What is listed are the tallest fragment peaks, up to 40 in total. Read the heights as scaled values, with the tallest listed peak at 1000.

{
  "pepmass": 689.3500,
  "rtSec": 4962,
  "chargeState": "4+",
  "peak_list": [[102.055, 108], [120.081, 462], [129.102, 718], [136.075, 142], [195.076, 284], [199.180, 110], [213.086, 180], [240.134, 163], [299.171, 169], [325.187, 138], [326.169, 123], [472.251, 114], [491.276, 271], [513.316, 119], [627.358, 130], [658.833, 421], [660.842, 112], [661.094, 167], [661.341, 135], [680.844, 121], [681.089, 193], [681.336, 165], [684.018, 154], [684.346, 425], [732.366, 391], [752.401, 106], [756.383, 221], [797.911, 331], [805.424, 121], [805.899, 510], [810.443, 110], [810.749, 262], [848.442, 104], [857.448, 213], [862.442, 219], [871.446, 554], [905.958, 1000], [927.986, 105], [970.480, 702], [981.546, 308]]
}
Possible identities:
1. GSQISSNNFGKFYEITPEKNPQLR (prob. 60%)
Matched peaks:
* 102.06 = imm E
* 120.08 = imm F
* 136.08 = imm Y
* 491.28 = y(8)^2+
* 513.32 = y(4)
* 627.36 = y(5)
* 732.37 = y(18)^3+
* 981.55 = y(8)

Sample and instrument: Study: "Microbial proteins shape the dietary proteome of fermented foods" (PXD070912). The sample: material: tempeh; extract: SDS lysate, S-Trap tryptic peptides. Digestion was done with trypsin. Instrument and fragmentation method: Orbitrap Exploris 480, HCD.